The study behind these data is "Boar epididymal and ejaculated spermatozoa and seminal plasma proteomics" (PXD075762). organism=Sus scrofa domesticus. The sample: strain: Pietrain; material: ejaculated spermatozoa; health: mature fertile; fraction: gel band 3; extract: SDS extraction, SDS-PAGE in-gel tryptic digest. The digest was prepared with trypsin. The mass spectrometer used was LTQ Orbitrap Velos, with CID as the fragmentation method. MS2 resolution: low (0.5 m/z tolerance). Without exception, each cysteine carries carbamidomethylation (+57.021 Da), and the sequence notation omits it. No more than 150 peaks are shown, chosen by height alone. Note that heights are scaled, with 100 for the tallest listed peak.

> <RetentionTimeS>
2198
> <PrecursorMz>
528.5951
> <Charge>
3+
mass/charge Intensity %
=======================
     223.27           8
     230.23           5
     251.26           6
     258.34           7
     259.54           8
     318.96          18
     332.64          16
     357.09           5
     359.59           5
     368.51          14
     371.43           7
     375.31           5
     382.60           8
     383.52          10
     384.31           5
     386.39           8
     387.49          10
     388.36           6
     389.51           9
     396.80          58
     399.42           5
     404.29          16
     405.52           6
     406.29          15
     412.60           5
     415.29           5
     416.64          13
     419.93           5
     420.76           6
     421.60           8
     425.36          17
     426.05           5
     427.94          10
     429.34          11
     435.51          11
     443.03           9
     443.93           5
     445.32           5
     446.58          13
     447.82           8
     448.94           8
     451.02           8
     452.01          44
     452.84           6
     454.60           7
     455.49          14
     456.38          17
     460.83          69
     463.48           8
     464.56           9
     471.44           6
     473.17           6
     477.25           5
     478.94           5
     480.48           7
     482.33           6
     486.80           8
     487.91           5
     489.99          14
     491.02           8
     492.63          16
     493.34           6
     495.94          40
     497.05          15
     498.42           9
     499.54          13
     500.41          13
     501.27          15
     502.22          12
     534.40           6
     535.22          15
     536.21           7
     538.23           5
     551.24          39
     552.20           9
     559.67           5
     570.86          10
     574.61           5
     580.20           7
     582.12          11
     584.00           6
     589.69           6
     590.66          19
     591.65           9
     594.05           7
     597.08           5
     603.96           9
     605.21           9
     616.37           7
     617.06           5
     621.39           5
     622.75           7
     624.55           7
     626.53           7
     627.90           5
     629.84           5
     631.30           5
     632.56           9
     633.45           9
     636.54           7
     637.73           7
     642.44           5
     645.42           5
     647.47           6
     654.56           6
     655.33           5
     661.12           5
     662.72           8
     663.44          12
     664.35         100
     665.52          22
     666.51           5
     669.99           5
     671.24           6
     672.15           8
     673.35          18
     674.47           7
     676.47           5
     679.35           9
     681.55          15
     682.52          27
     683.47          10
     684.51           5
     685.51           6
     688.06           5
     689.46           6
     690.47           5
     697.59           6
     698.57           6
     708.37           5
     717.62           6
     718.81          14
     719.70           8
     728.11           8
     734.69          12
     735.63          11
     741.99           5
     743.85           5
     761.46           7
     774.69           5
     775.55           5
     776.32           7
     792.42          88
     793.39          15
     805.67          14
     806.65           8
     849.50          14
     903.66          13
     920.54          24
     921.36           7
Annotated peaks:
368.51,y(7)++
396.80,y(8)++ or b(6)++
404.29,b(3)+
406.29,y(4)+
425.36,b(7)++
452.01,b(8)-H2O++ or y(9)-H2O++
460.83,y(9)++ or b(8)++
535.22,y(5)+
536.21,y(5)+ M+1
551.24,b(4)+
552.20,b(4)+ M+1
633.45,b(11)++
664.35,y(6)+
665.52,y(6)+ M+1
792.42,y(8)+ or b(6)+
849.50,b(7)+
920.54,b(8)+ or y(9)+
Candidate: KFQFIQGAEESGDK
Certainty: 0.99
Modifications: none; Elemental formula: C70H106N18O24; Precursor mass error: +0.5 ppm; Share of listed intensity explained: 33%; Cleavages seen: 7 of 13; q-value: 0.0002; Order taken from the database: K1-Q3, I5-G7, G12-K14